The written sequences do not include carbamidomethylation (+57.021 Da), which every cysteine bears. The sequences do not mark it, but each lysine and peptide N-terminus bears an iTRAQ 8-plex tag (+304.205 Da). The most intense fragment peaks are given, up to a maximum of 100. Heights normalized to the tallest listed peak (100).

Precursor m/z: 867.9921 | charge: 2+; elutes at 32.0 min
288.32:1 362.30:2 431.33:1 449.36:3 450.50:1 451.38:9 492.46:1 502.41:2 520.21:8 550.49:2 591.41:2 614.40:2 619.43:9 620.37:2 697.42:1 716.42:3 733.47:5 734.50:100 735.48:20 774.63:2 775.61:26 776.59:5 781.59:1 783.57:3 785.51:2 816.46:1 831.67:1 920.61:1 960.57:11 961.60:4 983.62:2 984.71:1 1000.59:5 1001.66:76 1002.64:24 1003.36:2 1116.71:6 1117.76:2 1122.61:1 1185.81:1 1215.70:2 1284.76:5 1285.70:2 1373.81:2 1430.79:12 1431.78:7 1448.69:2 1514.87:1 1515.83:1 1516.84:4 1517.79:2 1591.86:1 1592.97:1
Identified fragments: 451.38 [y1], 550.49 [y2], 775.61 [y4], 1001.66 [y6], 1116.71 [y7], 1215.70 [y8], 362.30 [b1], 449.36 [b2], 619.43 [b4], 734.50 [b5], 960.57 [b7], 1284.76 [b10], 983.62 [y6-H2O], 431.33 [b2-H2O], 502.41 [b3-H2O], 716.42 [b5-H2O], 591.41 [a4], 450.50 [b2 isotope], 620.37 [b4 isotope], 735.48 [b5 isotope], 776.59 [y4 isotope], 961.60 [b7 isotope], 1002.64 [y6 isotope], 1117.76 [y7 isotope], 1285.70 [b10 isotope]
Peptide call: GSAVDPEPQVK, almost certain, 99%
Modifications: only the fixed ones
Calculated mass: 1733.9773 Da
Error: -4.4 ppm
Bond coverage: 8 of 10
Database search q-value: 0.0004
Precursor neutral mass: 1733.970 Da
Order taken from the database: P6-E7, P8-Q9

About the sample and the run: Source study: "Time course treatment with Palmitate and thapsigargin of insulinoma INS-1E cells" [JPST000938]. The sample was taken from Rattus rattus. The digestion used trypsin. Recorded with CID fragmentation (instrument: LTQ Orbitrap Velos). Fragments were measured at unit resolution, so match them within 0.5 m/z.